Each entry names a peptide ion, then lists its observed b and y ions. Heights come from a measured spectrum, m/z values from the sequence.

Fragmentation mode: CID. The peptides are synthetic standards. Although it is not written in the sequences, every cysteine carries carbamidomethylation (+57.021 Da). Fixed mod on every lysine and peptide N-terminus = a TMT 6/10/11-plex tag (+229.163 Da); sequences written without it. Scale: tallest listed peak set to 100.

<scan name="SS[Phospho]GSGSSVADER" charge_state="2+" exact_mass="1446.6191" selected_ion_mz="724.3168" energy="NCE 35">
<x>304.162 317.202 338.667 382.183 410.693 419.188 454.209 482.720 484.201 490.226 541.222 566.219 589.294 628.254 676.326 685.276 763.358 772.308 820.380 859.340 907.412 958.408 964.433 1029.445 1131.431 1144.472 1273.515</x>
<I>100 9 1 1 2 6 2 2 15 7 7 5 10 21 95 28 6 2 23 4 6 2 50 13 5 73 21</I>
<ann>"y2" "b1" "y6 2+" "y7 2+" "y8 2+" "y3" "y9 2+" "y10 2+" "b2" "y4" "b3" "y11 2+" "y5" "b4" "y6" "b5" "y7" "b6" "y8" "b7" "y9" "b8" "y10" "b9" "y11" "b10" "b11"</ann>
</scan>

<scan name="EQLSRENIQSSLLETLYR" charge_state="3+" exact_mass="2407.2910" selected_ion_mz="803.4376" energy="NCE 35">
<x>338.182 359.213 422.248 451.266 486.769 487.271 543.791 552.314 600.355 605.327 664.362 681.357 687.387 707.878 718.891 751.394 783.412 807.936 843.489 861.463 864.478 904.979 907.525 928.999 961.521 972.531 979.523 994.557 1025.550 1036.065 1081.589 1086.574 1117.597 1199.658 1209.647 1322.731 1327.717 1436.774 1565.817</x>
<I>7 14 7 5 7 18 18 48 32 2 50 32 18 36 7 45 20 36 7 7 59 11 16 100 25 5 52 27 45 18 55 7 36 5 20 7 5 7 2</I>
<ann>"y2" "b1" "b5 2+" "y3" "b6 2+" "b2" "b7 2+" "y4" "b3" "y10 2+" "b9 2+" "y5" "b4" "b10 2+" "y12 2+" "b11 2+" "y13 2+" "b12 2+" "b5" "y14 2+" "b13 2+" "y15 2+" "y7" "b14 2+" "y16 2+" "b6" "b15 2+" "y8" "y17 2+" "b16 2+" "y9" "b7" "b17 2+" "b8" "y10" "y11" "b9" "y12" "y13"</ann>
</scan>

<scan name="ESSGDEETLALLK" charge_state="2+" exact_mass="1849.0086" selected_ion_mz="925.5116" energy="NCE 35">
<x>359.213 376.276 446.245 489.360 533.277 590.298 602.444 673.481 705.325 786.565 834.368 887.613 963.410 1016.655 1064.458 1145.698 1177.542 1248.579 1260.725 1317.746 1361.663 1404.778 1474.747 1491.810</x>
<I>15 36 7 30 7 5 29 35 100 16 21 27 26 17 18 69 23 44 4 10 32 9 23 17</I>
<ann>"b1" "y1" "b2" "y2" "b3" "b4" "y3" "y4" "b5" "y5" "b6" "y6" "b7" "y7" "b8" "y8" "b9" "b10" "y9" "y10" "b11" "y11" "b12" "y12"</ann>
</scan>

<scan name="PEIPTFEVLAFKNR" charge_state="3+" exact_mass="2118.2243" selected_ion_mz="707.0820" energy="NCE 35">
<x>289.162 397.248 432.766 456.266 489.308 538.843 569.350 603.364 646.420 666.402 676.898 727.422 767.450 775.948 793.488 832.490 864.525 897.012 914.518 916.042 973.064 977.609 1043.561 1076.678 1142.630 1205.720 1255.714 1326.751 1352.789 1453.836 1550.889</x>
<I>2 3 8 46 9 54 52 4 7 3 6 3 20 100 17 66 26 6 10 11 32 16 35 6 8 3 4 2 1 2 15</I>
<ann>"y2" "y4 2+" "y5 2+" "b2" "y6 2+" "y7 2+" "b3" "y8 2+" "y3" "b4" "y9 2+" "y10 2+" "b5" "y11 2+" "y4" "y12 2+" "y5" "y13 2+" "b6" "b12 2+" "b13 2+" "y6" "b7" "y7" "b8" "y8" "b9" "b10" "y9" "y10" "y11"</ann>
</scan>

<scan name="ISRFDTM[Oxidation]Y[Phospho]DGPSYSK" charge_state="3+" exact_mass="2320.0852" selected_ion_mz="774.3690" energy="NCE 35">
<x>293.697 343.254 367.232 376.276 405.732 424.745 430.286 434.242 463.308 475.269 548.787 586.387 626.371 670.301 686.788 713.403 727.815 733.456 737.312 756.326 804.852 810.456 848.483 867.477 868.360 929.900 973.416 982.504 989.926 1225.534 1473.617</x>
<I>4 2 3 13 4 34 1 2 17 5 7 2 15 6 12 5 100 3 3 18 4 15 7 87 34 3 1 6 5 2 5</I>
<ann>"b3 2+" "b1" "b4 2+" "y1" "y5 2+" "b5 2+" "b2" "y6 2+" "y2" "b6 2+" "b7 2+" "b3" "y3" "b8 2+" "y9 2+" "y4" "b9 2+" "b4" "y10 2+" "b10 2+" "b11 2+" "y5" "b5" "y6" "y12 2+" "b13 2+" "b14 2+" "y7" "y14 2+" "y8" "y10"</ann>
</scan>

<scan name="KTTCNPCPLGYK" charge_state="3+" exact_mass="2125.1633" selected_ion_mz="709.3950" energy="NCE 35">
<x>344.742 376.276 395.265 403.752 475.281 483.768 532.294 539.339 580.829 587.428 589.315 596.361 660.844 669.331 688.476 719.855 765.912 789.523 794.423 806.497 875.955 949.554 966.528 1063.597 1160.650 1177.624 1320.680</x>
<I>2 11 1 8 9 4 74 14 14 8 9 43 100 7 67 1 20 4 10 96 8 9 8 40 1 3 4</I>
<ann>"b2 2+" "y1" "b3 2+" "y5 2+" "b4 2+" "y6 2+" "y7 2+" "y2" "b6 2+" "b1" "y8 2+" "y3" "b7 2+" "y9 2+" "b2" "y10 2+" "b9 2+" "b3" "b10 2+" "y5" "b11 2+" "b4" "y6" "b5" "b6" "y8" "b7"</ann>
</scan>

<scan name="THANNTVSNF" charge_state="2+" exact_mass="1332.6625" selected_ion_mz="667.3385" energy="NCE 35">
<x>280.129 331.218 367.161 384.204 434.727 466.230 468.277 484.262 502.233 527.778 539.314 567.277 584.799 681.320 767.400 795.363 866.400 868.447 967.516 1003.459 1054.548 1168.591</x>
<I>10 4 20 9 36 17 14 55 49 45 16 20 100 1 12 4 3 20 90 3 14 1</I>
<ann>"y2" "b1" "y3" "b5 2+" "b6 2+" "y4" "b2" "b7 2+" "y9 2+" "b8 2+" "b3" "y5" "b9 2+" "y6" "b5" "y7" "y8" "b6" "b7" "y9" "b8" "b9"</ann>
</scan>

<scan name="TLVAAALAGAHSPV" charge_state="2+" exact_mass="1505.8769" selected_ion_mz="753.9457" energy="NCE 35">
<x>411.727 439.230 444.302 543.370 567.289 603.364 614.407 638.326 646.880 685.445 695.406 756.482 869.566 940.603 964.521 997.624 1068.661 1205.720 1292.752</x>
<I>2 1 1 3 1 32 3 14 100 5 4 3 7 8 1 7 15 1 1</I>
<ann>"y9 2+" "y4" "b2" "b3" "y6" "b11 2+" "b4" "y7" "b12 2+" "b5" "b13 2+" "b6" "b7" "b8" "y11" "b9" "b10" "b11" "b12"</ann>
</scan>

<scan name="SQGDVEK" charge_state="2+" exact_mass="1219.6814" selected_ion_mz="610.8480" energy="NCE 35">
<x>317.202 376.276 445.261 452.750 502.282 505.318 604.387 617.309 716.378 719.414 776.435 845.420 904.494</x>
<I>19 83 26 6 26 28 99 100 23 15 32 50 16</I>
<ann>"b1" "y1" "b2" "y6 2+" "b3" "y2" "y3" "b4" "b5" "y4" "y5" "b6" "y6"</ann>
</scan>